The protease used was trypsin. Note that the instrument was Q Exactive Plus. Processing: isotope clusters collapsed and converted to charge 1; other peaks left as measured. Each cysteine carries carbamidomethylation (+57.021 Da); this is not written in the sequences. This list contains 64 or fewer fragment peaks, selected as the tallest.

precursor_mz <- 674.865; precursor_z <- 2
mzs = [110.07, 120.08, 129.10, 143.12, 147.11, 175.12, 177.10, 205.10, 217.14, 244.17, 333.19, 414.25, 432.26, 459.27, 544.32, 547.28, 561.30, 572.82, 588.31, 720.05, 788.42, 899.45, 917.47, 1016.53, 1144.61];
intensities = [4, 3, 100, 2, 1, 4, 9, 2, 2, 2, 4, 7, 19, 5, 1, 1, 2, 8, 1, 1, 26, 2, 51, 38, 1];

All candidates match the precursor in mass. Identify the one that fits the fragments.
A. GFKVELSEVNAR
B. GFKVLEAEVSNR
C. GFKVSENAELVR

Answer: A (GFKVELSEVNAR). How many b and y ions match? 11 for A, 8 for B and 8 for C.

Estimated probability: 99%
Fragment assignments:
- imm. F, 120.08
- y1, 175.12
- a2, 177.10
- b2, 205.10
- b3, 333.19
- b4-H2O, 414.25
- b4, 432.26
- y4, 459.27
- b5, 561.30
- y10++, 572.82
- y5, 588.31
- y7, 788.42
- y8-H2O, 899.45
- y8, 917.47
- y9, 1016.53